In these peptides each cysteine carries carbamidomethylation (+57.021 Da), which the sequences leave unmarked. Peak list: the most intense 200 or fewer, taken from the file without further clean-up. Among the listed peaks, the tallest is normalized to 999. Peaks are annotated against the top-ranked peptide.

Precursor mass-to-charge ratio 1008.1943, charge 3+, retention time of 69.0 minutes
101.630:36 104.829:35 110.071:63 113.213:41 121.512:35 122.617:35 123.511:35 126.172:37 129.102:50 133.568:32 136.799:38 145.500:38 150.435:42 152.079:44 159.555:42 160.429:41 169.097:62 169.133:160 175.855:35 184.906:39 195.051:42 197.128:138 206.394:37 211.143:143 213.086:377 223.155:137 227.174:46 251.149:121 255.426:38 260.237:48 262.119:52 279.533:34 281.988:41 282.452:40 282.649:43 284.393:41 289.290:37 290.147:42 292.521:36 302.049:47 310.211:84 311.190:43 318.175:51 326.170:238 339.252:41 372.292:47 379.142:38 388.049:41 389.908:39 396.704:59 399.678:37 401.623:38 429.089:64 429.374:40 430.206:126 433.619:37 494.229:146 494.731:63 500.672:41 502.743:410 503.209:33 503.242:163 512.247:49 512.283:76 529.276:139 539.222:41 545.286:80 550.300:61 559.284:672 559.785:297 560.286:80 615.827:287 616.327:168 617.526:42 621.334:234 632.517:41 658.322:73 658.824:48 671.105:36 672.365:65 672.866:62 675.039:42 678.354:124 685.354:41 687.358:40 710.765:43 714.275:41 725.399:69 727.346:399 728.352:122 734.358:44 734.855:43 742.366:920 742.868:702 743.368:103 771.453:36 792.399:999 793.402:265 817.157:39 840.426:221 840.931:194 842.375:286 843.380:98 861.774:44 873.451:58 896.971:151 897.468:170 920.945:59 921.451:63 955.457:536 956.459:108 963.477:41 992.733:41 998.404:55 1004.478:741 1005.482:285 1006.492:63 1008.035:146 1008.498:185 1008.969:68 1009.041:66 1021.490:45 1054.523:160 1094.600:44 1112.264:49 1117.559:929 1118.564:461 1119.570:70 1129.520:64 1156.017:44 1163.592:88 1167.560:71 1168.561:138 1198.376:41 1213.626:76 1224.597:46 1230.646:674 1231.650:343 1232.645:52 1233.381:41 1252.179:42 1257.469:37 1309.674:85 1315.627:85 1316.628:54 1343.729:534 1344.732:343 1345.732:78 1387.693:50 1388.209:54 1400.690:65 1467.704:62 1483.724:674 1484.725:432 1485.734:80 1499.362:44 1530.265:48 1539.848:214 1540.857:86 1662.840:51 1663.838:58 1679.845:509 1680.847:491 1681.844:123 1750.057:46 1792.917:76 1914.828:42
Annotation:
* 318.18 = y3
* 727.35 = y8
* 842.38 = y9
* 955.46 = y10
* 1054.52 = y11
* 1168.56 = y12
* 1315.63 = y13
* 658.32 = y13(2+)
* 1483.72 = y15
* 742.37 = y15(2+)
* 1679.85 = y17
* 840.43 = y17(2+)
* 1792.92 = y18
* 896.97 = y18(2+)
* 251.15 = b2
* 550.30 = b5
* 621.33 = b6
* 678.35 = b7
* 792.40 = b8
* 396.70 = b8(2+)
* 1004.48 = b10
* 502.74 = b10(2+)
* 1117.56 = b11
* 559.28 = b11(2+)
* 1230.65 = b12
* 615.83 = b12(2+)
* 1343.73 = b13
* 672.37 = b13(2+)
* 1539.85 = b15
* 129.10 = y1-18
* 494.23 = b10-17(2+)
* 1213.63 = b12-17
* 223.16 = a2
* 169.10 = PA internal
* 169.13 = PV-28 internal
* 197.13 = PV internal
* 211.14 = LP internal
* 213.09 = PD internal
* 227.17 = LI internal
* 262.12 = FN internal
* 310.21 = LPV internal
* 326.17 = PDL internal
* 430.21 = PAFN internal
* 512.28 = PVPAF internal
* 529.28 = PAFNV internal
* 110.07 = imm H
* 494.73 = b10-17(2+) isotope
* 503.24 = b10(2+) isotope
* 559.79 = b11(2+) isotope
* 560.29 = b11(2+) 2nd isotope
* 616.33 = b12(2+) isotope
* 658.82 = y13(2+) isotope
* 672.87 = b13(2+) isotope
* 728.35 = y8 isotope
* 742.87 = y15(2+) isotope
* 743.37 = y15(2+) 2nd isotope
* 793.40 = b8 isotope
* 840.93 = y17(2+) isotope
* 843.38 = y9 isotope
* 897.47 = y18(2+) isotope
* 956.46 = y10 isotope
* 1005.48 = b10 isotope
* 1006.49 = b10 2nd isotope
* 1118.56 = b11 isotope
* 1119.57 = b11 2nd isotope
* 1231.65 = b12 isotope
* 1232.65 = b12 2nd isotope
* 1316.63 = y13 isotope
* 1344.73 = b13 isotope
* 1345.73 = b13 2nd isotope
* 1484.73 = y15 isotope
* 1485.73 = y15 2nd isotope
* 1540.86 = b15 isotope
* 1680.85 = y17 isotope
* 1681.84 = y17 2nd isotope
Sequence: HIADLAGNPDLILPVPAFNVIN[+0.9840]GGSHAGNK
Confidence in the match: 99%
Mods: deamidation on N22
Molecular formula: C135H212N38O41
Monoisotopic mass: 3021.5672 Da
Precursor mass error: -2.0 ppm
Intensity explained: 80%
Protein match: Beta-enolase (ENO3, P13929)
Location: 133-162
Protein's organism: Homo sapiens

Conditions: Sample species: Homo sapiens. Sample details: clinical group: histologically normal; time: adult; material: esophagus; extract: SDS-PAGE gel protein fractionation; method: gel fractionation, LTQ Orbitrap Velos; fraction: 14. Protein cleavage by trypsin. Fragmentation mode: HCD.